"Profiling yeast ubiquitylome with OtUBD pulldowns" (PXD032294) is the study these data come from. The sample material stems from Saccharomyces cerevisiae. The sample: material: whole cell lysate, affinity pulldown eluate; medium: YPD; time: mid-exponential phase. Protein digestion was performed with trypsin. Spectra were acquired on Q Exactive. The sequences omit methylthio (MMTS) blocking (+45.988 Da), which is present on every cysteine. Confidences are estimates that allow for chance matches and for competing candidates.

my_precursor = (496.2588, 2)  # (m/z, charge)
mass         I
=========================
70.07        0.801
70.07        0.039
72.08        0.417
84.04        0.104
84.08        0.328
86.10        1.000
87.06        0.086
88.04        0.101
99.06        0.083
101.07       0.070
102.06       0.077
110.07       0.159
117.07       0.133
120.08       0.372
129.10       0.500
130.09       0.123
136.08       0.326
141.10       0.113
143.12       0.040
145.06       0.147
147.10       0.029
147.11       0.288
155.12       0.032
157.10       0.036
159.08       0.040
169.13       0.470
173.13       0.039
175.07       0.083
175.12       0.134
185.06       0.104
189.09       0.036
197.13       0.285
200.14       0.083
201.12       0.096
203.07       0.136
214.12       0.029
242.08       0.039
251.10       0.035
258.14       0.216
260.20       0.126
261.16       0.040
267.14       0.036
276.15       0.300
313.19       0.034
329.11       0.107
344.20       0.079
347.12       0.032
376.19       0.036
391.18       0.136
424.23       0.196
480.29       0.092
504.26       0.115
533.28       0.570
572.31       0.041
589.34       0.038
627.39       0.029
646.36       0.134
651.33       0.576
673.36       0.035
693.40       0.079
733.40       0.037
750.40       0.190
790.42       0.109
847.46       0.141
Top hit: GSPVFIDEK - 0.99
Mods: none
Molecular formula: C45H70N10O15
Precursor mass error: +0.8 ppm
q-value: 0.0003
Protein: K(+)/H(+) antiporter 1 (KHA1, P40309)
Taxon: Saccharomyces cerevisiae
Measured neutral mass: 990.503 Da
Fragment matches: immonium L/I 86.10, immonium P 70.07, y5 651.33, y1-H2O 129.10, internal-PV-CO 169.13, immonium V 72.08, immonium F 120.08, immonium K-NH3 84.08, y2 276.15, y1 147.11, internal-PV 197.13, y2-H2O 258.14, y7^2 424.23, y6 750.40, b2 145.06, y3 391.18, a2 117.07, y1-NH3 130.09, y4 504.26, immonium E-H2O 84.04, immonium D 88.04, internal-PVF 344.20, immonium E 102.06, internal-PVFID 572.31, a3 214.12